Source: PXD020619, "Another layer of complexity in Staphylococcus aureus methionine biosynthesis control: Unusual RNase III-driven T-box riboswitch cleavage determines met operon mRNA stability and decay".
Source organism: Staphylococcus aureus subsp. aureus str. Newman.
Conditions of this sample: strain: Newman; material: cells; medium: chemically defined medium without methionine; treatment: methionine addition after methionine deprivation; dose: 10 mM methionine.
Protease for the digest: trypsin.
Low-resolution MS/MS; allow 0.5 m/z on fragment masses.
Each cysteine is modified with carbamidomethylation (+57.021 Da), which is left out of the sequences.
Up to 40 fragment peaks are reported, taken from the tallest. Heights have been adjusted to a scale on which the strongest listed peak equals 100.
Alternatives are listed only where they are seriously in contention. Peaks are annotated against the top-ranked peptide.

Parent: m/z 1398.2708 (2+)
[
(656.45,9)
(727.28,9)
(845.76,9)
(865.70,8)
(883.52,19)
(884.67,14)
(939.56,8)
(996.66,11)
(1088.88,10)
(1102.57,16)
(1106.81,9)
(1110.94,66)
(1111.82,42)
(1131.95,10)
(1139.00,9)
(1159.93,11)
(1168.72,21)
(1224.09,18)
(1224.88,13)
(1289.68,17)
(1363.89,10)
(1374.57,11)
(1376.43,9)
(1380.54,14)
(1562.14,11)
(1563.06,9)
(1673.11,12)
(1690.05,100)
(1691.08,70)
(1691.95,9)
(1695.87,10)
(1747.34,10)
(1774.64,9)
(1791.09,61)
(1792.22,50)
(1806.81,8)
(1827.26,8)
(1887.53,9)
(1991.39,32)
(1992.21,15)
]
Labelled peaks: 727.28 y7, 883.52 y8, 996.66 y9, 1110.94 y10, 1690.05 y15, 845.76 y15(2+), 1791.09 y16, 1991.39 y18, 1168.72 y21(2+), 1289.68 y23(2+), 1106.81 b10, 865.70 y8-18, 1673.11 y15-17, 1159.93 y21-18(2+), 884.67 y8+i, 1111.82 y10+i, 1691.08 y15+i, 1792.22 y16+i, 1992.21 y18+i
ID: MSIQDTESITPQQLINIRPVIASIK (90%)
Monoisotopic mass: 2794.5263 Da | Precursor mass error: +0.3 ppm | Matched intensity: 73% | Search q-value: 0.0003 | Source protein: DNA-directed RNA polymerase subunit beta (rpoB, A6QEJ4) | Location: 434-458 | Observed mass: 2794.527 Da | Residues whose order the peaks leave open: M1-S2, I3-Q4, D5-E7, S8-I9, P11-I15, P19-K25